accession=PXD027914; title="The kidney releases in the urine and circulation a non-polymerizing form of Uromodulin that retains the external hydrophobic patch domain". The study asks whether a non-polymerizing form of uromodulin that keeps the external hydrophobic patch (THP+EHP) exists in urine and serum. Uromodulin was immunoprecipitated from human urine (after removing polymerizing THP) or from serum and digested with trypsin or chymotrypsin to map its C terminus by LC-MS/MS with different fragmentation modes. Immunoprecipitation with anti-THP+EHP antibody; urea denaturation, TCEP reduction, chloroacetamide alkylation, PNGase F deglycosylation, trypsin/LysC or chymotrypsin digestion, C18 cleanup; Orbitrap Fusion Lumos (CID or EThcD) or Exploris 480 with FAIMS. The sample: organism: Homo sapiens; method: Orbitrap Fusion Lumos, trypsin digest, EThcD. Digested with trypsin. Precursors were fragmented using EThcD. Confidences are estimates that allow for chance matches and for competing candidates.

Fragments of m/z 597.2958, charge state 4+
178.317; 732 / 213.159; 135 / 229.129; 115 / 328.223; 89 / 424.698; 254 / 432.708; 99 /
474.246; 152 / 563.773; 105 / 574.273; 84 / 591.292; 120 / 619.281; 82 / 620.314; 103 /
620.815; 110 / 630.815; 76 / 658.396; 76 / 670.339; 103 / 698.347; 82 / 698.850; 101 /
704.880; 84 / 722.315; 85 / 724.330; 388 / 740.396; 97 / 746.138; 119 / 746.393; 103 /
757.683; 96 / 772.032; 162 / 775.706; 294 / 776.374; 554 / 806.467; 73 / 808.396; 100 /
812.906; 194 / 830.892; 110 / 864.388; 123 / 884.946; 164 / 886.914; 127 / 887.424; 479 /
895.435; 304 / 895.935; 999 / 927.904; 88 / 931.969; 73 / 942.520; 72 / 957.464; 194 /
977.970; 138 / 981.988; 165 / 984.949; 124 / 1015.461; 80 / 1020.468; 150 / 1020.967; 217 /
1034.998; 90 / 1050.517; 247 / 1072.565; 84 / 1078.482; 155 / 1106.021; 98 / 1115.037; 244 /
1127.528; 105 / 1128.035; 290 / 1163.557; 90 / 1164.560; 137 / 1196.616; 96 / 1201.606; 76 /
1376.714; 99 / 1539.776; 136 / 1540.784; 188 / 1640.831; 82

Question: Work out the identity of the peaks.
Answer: 424.70 = z8^2, 432.71 = y8^2, 474.25 = c4, 563.77 = y10^2, 574.27 = b10^2, 619.28 = z5, 620.31 = y11^2, 620.82 = y11^2 M+1, 630.82 = b11^2, 884.95 = c16^2, 957.46 = z17^2, 981.99 = c18^2, 1050.52 = c19^2, 1115.04 = c20^2, 1163.56 = c10-H, 1164.56 = c10, 1376.71 = c12, 1539.78 = c13, 1540.78 = c13 M+1, 1640.83 = c14

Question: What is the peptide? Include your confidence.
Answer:
1. GVYHLADDYIIVYTAGHGHER - confident, 99%

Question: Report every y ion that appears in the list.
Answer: y8, y10 and y11.

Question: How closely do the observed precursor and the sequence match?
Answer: The m/z calculates to 597.2948, so the error is +1.6 ppm.

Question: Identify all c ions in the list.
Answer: c4, c10, c12, c13, c14, c16, c18, c19 and c20.